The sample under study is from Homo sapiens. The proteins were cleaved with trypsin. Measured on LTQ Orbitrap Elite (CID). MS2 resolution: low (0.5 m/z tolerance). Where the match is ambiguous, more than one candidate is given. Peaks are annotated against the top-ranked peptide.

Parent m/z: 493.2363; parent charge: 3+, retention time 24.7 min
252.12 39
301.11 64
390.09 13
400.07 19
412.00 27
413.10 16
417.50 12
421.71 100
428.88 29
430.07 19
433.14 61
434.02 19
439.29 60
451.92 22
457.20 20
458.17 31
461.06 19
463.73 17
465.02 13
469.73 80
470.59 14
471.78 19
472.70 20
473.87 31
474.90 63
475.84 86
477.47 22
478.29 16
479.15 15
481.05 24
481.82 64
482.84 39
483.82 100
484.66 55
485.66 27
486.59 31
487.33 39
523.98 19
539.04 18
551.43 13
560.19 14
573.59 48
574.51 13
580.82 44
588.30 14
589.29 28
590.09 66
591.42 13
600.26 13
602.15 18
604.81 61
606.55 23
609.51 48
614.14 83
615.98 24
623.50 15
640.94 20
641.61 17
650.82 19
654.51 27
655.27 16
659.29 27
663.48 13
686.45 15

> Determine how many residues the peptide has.
Peptide length = 12 residues.

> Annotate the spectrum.
y2 252.12
y9^2+ 539.04
y10^2+ 589.29
b2 301.11
b6 686.45
b10^2+ 614.14
b11^2+ 663.48
precursor-H2O^3+ 487.33

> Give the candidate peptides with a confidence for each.
YHTINGHNC(cam)EVK(+6)
Estimated probability: 98%

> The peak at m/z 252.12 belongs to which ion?
The peak at m/z 252.12 is the ion y2, which here means the last 2 residues (VK), charge 1+.

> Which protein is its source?
Heterogeneous nuclear ribonucleoprotein A3 (HNRNPA3, P51991), residues 188 to 199.

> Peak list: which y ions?
y2, y9 and y10.